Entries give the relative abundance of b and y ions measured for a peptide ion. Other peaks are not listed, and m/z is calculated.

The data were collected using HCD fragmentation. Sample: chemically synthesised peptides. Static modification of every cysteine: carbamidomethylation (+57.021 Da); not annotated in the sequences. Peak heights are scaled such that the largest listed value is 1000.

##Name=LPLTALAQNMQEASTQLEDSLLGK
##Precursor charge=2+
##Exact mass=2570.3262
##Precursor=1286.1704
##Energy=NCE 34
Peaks
147.1128,172 <y1>
204.1343,315 <y2>
211.1441,555 <b2>
317.2183,517 <y3>
324.2282,131 <b3>
425.2758,176 <b4>
430.3024,228 <y4>
496.3130,1000 <b5>
517.3344,475 <y5>
609.3970,493 <b6>
632.3614,335 <y6>
761.4039,232 <y7>
808.4927,197 <b8>
874.4880,157 <y8>
1002.5466,171 <y9>
1103.5942,247 <y10>
1190.6263,166 <y11>
1261.6635,361 <y12>
1390.7061,212 <y13>
1962.9437,138 <y18>
$$$$

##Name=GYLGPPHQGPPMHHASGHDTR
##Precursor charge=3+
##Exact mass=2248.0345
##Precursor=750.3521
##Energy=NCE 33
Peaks
221.0921,216 <b2>
276.1666,1000 <y2>
334.1761,138 <b3>
671.8071,189 <y12 2+>
672.3060,216 <y6>
700.3178,214 <y13 2+>
743.3431,327 <y7>
832.8766,192 <y15 2+>
832.8912,192 <b16 2+>
881.4030,184 <y16 2+>
929.9293,245 <y17 2+>
929.9313,245 <b18 2+>
1017.4609,176 <y9>
$$$$

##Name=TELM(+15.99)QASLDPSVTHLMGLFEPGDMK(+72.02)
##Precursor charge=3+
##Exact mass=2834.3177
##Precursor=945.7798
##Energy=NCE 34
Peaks
110.0706,1000 <y1 2+>
219.1339,162 <y1>
619.2756,209 <y5>
748.3182,154 <y6>
895.3866,204 <y7>
1008.4706,165 <y8>
1044.5106,157 <b19 2+>
1246.5790,244 <y22 2+>
1733.8237,106 <y15>
$$$$

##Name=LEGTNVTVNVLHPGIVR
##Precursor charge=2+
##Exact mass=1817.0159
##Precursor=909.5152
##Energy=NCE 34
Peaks
175.1190,245 <y1>
243.1339,195 <b2>
274.1874,40 <y2>
300.1554,77 <b3>
387.2714,18 <y3>
401.2031,32 <b4>
444.2929,57 <y4>
502.8036,17 <y9 2+>
515.2460,39 <b5>
541.3456,928 <y5>
602.8617,23 <y11 2+>
614.3144,52 <b6>
678.4045,436 <y6>
788.4519,27 <y15 2+>
791.4886,422 <y7>
890.5571,173 <y8>
1004.6000,637 <y9>
1027.5419,36 <b10>
1103.6683,385 <y10>
1204.7161,1000 <y11>
1277.6848,31 <b12>
1303.7844,194 <y12>
1417.8274,133 <y13>
1575.8966,58 <y15>
$$$$

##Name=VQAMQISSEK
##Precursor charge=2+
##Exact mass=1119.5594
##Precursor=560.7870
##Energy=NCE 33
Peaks
147.1128,65 <y1>
228.1343,422 <b2>
276.1554,29 <y2>
299.1714,166 <b3>
346.1847,4 <y6 2+>
363.1874,110 <y3>
411.7049,15 <y7 2+>
430.2119,9 <b4>
450.2195,364 <y4>
511.2528,7 <y9 2+>
558.2704,5 <b5>
563.3035,205 <y5>
691.3621,160 <y6>
822.4026,277 <y7>
893.4397,1000 <y8>
1021.4983,69 <y9>
$$$$

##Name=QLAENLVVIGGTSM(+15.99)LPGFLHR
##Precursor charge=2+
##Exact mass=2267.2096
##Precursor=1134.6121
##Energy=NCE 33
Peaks
175.1190,803 <y1>
242.1499,307 <b2>
726.4045,768 <y6>
1288.6467,1000 <y12>
1401.7307,504 <y13>
1500.7992,384 <y14>
1599.8676,435 <y15>
$$$$

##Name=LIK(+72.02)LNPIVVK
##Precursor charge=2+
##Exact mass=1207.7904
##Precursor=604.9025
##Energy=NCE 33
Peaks
147.1128,333 <y1>
227.1754,233 <b2>
246.1812,242 <y2>
345.2496,189 <y3>
427.2915,473 <b3>
491.8184,124 <y8 2+>
540.3755,58 <b4>
548.3604,84 <y9 2+>
555.3865,601 <y5>
654.4185,62 <b5>
669.4294,681 <y6>
782.5134,834 <y7>
982.6295,1000 <y8>
1095.7136,53 <y9>
$$$$

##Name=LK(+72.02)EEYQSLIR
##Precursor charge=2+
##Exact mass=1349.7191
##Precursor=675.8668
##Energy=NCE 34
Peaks
175.1190,189 <y1>
288.2030,98 <y2>
314.2074,248 <b2>
390.2242,6 <y6 2+>
401.2871,29 <y3>
443.2500,102 <b3>
488.3191,93 <y4>
572.2926,18 <b4>
616.3777,106 <y5>
619.3248,41 <y9 2+>
735.3560,5 <b5>
779.4410,228 <y6>
908.4836,326 <y7>
1037.5262,1000 <y8>
1063.5306,13 <b8>
1237.6423,41 <y9>
$$$$

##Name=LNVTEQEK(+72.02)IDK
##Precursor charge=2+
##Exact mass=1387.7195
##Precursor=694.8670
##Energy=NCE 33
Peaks
147.1128,238 <y1>
228.1343,1000 <b2>
262.1397,168 <y2>
327.2027,94 <b3>
375.2238,96 <y3>
575.3399,177 <y4>
704.3825,120 <y5>
832.4411,169 <y6>
961.4836,359 <y7>
1062.5314,730 <y8>
1161.5997,337 <y9>
1275.6427,78 <y10>
$$$$

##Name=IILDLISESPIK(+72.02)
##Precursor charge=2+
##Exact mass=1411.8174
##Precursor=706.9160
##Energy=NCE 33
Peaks
227.1754,679 <b2>
340.2595,55 <b3>
455.2864,339 <b4>
568.3705,62 <b5>
645.3454,104 <y5>
732.3774,586 <y6>
845.4615,461 <y7>
958.5455,291 <y8>
1073.5725,467 <y9>
1186.6565,1000 <y10>
1299.7406,116 <y11>
$$$$

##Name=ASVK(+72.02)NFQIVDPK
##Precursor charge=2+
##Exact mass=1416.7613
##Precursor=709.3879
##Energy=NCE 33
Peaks
147.1128,1000 <y1>
159.0764,96 <b2>
244.1656,208 <y2>
258.1448,789 <b3>
359.1925,118 <y3>
360.1898,145 <b6 2+>
424.2191,80 <b7 2+>
458.2609,279 <y4>
580.8192,254 <y9 2+>
846.4720,76 <y7>
960.5149,175 <y8>
1160.6310,364 <y9>
$$$$

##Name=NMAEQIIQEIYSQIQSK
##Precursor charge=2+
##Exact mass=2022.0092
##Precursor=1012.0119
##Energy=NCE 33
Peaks
147.1128,69 <y1>
234.1448,256 <y2>
246.0907,1000 <b2>
317.1278,778 <b3>
362.2034,365 <y3>
446.1704,433 <b4>
475.2875,444 <y4>
574.2289,390 <b5>
603.3461,186 <y5>
687.3130,409 <b6>
690.3781,703 <y6>
800.3971,87 <b7>
853.4414,650 <y7>
889.4702,10 <y15 2+>
928.4557,28 <b8>
966.5255,354 <y8>
1057.4983,74 <b9>
1095.5681,379 <y9>
1170.5823,35 <b10>
1223.6266,443 <y10>
1336.7107,642 <y11>
1449.7948,198 <y12>
1577.8534,95 <y13>
1706.8960,46 <y14>
1777.9331,29 <y15>
$$$$

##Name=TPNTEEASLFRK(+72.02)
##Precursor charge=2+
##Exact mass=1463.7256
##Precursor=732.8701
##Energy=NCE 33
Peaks
375.2350,161 <y2>
522.3035,337 <y3>
543.2409,140 <b5>
672.2835,64 <b6>
722.4196,296 <y5>
743.3206,29 <b7>
793.4567,602 <y6>
922.4993,1000 <y7>
$$$$

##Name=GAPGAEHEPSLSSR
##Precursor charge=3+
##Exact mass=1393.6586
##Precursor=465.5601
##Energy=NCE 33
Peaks
129.0659,99 <b2>
175.1190,263 <y1>
226.1186,75 <b3>
262.1510,60 <y2>
283.1401,12 <b4>
323.6796,270 <y6 2+>
349.1830,291 <y3>
388.2009,40 <y7 2+>
456.7303,86 <y8 2+>
462.2671,146 <y4>
521.2516,24 <y9 2+>
549.2991,262 <y5>
556.7702,24 <y10 2+>
585.2809,260 <y11 2+>
633.8073,162 <y12 2+>
646.3519,1000 <y6>
775.3945,161 <y7>
912.4534,89 <y8>
1041.4960,17 <y9>
1169.5546,12 <y11>
$$$$